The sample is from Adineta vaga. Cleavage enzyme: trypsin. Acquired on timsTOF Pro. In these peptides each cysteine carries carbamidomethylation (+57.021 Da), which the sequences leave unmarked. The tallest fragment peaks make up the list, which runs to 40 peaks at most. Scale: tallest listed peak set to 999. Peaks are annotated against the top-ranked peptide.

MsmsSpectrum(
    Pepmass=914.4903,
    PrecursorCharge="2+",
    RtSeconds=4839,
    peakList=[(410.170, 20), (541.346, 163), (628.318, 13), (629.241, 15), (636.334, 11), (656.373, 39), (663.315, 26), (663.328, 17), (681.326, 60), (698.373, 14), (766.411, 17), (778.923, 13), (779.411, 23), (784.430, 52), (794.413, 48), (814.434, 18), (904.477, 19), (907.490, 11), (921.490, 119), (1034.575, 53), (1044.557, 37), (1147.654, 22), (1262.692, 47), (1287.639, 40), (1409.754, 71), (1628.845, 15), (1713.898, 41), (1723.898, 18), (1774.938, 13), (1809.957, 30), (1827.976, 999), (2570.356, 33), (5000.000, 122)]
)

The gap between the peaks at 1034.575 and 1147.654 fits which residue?
Taking the difference yields 113.079, in agreement with leucine or isoleucine (L/I), residue mass 113.084.

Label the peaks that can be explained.
* 541.346 = y5
* 656.373 = y6
* 784.430 = y7
* 921.490 = y8
* 1034.575 = y9
* 1147.654 = y10
* 1262.692 = y11
* 1409.754 = y12
* 778.923 = y13^2+
* 814.434 = y14^2+
* 681.326 = b6
* 794.413 = b7
* 907.490 = b8
* 1044.557 = b9
* 1287.639 = b11
* 663.315 = b6-18
* 766.411 = a7
* 1827.976 = precursor
* 410.170 = int. FFD

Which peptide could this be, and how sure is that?
* LSAFFDIIHQDPVIGR [near certain]

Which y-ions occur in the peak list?
y5, y6, y7, y8, y9, y10, y11, y12, y13 and y14.

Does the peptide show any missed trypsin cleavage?
Zero missed sites.